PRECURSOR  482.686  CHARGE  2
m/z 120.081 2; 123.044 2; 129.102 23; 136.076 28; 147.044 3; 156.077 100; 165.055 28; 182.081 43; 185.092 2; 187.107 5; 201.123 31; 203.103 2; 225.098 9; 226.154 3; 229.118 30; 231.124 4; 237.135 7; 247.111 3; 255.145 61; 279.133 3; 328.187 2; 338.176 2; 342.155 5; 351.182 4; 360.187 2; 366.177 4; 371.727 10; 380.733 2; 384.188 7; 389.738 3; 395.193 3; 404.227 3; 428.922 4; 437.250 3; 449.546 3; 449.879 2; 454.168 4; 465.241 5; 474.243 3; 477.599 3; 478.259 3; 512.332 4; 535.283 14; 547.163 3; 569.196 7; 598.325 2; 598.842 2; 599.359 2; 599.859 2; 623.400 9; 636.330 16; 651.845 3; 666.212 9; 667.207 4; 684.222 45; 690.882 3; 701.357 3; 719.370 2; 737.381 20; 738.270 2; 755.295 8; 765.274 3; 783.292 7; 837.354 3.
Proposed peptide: HSNDDDVY
Certainty: 0.99
Alternatives: none in contention
PTMs: none | Formula: C39H53N11O18 | Theoretical neutral mass: 963.3570 Da | Cleavages seen: 5 of 7 | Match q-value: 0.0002 | From protein: Eukaryotic translation initiation factor 4B (EIF4B, P23588) | Protein positions: 56-63 | Species: Homo sapiens | Precursor neutral mass: 963.357 Da | Order taken from the database: H1-S2, N3-D4
Fragment matches:
  136.076 imm Y
  182.081 y1
  225.098 b2
  454.168 b4
  569.196 b5
  666.212 b6-H2O
  684.222 b6
  755.295 a7
  765.274 b7-H2O
  783.292 b7

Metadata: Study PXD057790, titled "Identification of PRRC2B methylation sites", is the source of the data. Taxon: Homo sapiens. The sample: strain: HEK 293T; extract: chymotrypsin digest. Cleavage enzyme: chymotrypsin. Instrument: Q Exactive, HCD.